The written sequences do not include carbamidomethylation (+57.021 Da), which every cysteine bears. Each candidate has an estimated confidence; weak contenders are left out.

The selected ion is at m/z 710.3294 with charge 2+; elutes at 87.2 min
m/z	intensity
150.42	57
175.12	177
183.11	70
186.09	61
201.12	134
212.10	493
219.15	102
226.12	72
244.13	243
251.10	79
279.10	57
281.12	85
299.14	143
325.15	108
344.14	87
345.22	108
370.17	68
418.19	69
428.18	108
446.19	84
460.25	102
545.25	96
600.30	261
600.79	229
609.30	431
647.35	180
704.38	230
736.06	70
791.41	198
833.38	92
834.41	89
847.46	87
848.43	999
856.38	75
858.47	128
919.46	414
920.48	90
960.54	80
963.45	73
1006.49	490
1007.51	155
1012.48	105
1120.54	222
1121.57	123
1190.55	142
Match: DSPNSAGSMIDAVR, very high, 99%
Chemical formula: C56H94N18O23S; Calculated monoisotopic mass: 1418.6460 Da; Mass error: -1.2 ppm; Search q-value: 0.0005; Protein: Myo-inositol-1-phosphate synthase GAPDH-like domain-containing protein (aq_1763, O67641); Position in protein: 303-316; Neutral mass: 1418.644 Da; Stretches of unproven order: D1-S2, M9-I10, A12-V13
Ions assigned: 848.43: y_8; 212.10: int(PN); 1006.49: y_10; 609.30: y_12++; 919.46: y_9; 600.30: y_12-H2O++; 704.38: y_6; 600.79: y_12-NH3++; 1120.54: y_11; 791.41: y_7; 175.12: y_1; 299.14: int(SPN); 345.22: y_3; 460.25: y_4; 281.12: int(SPN-H2O); 370.17: int(PNSA)

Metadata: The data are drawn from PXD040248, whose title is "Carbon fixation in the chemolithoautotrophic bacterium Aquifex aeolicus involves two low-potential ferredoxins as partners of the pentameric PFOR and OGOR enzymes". Species: Aquifex aeolicus. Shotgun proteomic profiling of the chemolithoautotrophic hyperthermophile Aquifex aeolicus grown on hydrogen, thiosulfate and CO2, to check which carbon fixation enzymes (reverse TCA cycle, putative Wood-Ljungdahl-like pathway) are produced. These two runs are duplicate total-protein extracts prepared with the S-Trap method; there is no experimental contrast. Conditions of this sample: strain: VF5; material: cells; medium: SME mineral medium with thiosulfate under H2/CO2; time: late exponential phase; extract: total protein extract (5% SDS), S-Trap digestion. Enzyme: trypsin. Spectra from Q Exactive, fragmentation method HCD.